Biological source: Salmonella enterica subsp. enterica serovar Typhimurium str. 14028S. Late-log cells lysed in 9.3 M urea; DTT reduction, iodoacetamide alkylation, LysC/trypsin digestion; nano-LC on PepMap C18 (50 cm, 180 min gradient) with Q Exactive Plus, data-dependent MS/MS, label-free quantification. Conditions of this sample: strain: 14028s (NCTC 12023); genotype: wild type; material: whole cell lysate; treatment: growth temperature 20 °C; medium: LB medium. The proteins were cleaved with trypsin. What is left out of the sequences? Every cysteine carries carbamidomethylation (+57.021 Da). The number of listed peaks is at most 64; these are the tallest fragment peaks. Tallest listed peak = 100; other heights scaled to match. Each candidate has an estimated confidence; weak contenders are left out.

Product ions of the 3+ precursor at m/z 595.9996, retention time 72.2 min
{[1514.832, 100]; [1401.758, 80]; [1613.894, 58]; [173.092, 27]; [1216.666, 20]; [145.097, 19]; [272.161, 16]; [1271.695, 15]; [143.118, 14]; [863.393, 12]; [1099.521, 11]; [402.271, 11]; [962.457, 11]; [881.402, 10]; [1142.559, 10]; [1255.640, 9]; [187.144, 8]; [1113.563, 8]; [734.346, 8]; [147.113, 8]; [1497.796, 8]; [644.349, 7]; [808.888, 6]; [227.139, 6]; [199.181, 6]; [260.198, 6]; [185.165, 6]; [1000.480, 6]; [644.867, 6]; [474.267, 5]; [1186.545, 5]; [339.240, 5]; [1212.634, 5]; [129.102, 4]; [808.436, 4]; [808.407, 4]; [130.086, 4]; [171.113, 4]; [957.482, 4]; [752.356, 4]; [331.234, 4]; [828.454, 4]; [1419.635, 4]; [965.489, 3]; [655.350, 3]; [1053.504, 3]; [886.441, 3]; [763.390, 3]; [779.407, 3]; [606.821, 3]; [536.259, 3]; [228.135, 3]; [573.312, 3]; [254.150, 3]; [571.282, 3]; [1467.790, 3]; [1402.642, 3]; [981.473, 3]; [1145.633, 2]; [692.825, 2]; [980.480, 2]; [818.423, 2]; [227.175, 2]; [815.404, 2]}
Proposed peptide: TAVINAASGRQTVDAALK, confident, 99%
Molecular formula: C75H132N24O26; Calculated mass: 1784.9745 Da; Mass error: +1.4 ppm; Bonds covered: 10 of 17; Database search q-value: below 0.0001
Assigned peaks: y1 147.11, y2 260.20, y3 331.23, y4 402.27, y11 1145.63, y11++ 573.31, y12 1216.67, y13++ 644.35, y14 1401.76, y15 1514.83, y16 1613.89, b2 173.09, b3 272.16, y1-H2O 129.10, y1-NH3 130.09, y8-NH3 828.45, y15-NH3 1497.80, b3-H2O 254.15, a2 145.10, int(AV-CO) 143.12, int(AV) 171.11, int(IN) 228.14